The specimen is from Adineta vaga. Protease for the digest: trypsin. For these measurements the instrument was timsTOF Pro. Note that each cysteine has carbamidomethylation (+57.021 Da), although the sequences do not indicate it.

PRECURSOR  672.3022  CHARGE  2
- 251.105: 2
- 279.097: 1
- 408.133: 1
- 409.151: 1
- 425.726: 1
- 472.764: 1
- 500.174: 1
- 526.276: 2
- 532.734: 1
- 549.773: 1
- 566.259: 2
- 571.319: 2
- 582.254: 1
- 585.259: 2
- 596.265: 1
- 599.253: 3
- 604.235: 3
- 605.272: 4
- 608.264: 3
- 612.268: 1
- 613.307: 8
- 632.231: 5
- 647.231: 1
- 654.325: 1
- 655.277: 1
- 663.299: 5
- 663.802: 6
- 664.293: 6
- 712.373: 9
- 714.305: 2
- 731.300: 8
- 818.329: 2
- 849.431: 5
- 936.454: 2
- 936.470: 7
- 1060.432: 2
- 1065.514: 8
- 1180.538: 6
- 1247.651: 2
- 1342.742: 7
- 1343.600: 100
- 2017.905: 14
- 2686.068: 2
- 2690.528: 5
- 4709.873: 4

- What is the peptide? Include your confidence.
  1. YDESHVSNQHK [99%]

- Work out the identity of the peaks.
  251.11 [a2] | 279.10 [b2] | 408.13 [b3] | 526.28 [y4] | 582.25 [y10-NH3++] | 599.25 [b10++] | 604.24 [a5] | 613.31 [y5] | 632.23 [b5] | 663.30 [precursor-H2O++] | 663.80 [precursor-H2O++ M+1] | 712.37 [y6] | 731.30 [b6] | 818.33 [b7] | 849.43 [y7] | 936.47 [y8] | 1060.43 [b9] | 1065.51 [y9] | 1180.54 [y10] | 1343.60 [precursor]

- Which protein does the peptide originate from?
  Rap-GAP domain-containing protein (EDS130_LOCUS23495, A0A814TZ83, Adineta ricciae), residues 413 to 423 (shared; other genes: 8).

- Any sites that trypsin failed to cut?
  Zero.

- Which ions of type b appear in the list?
  b2, b3, b5, b6, b7, b9 and b10.

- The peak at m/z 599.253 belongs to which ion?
  That's b10++ at m/z 599.253, in other words the first 10 residues (YDESHVSNQH), charge 2+.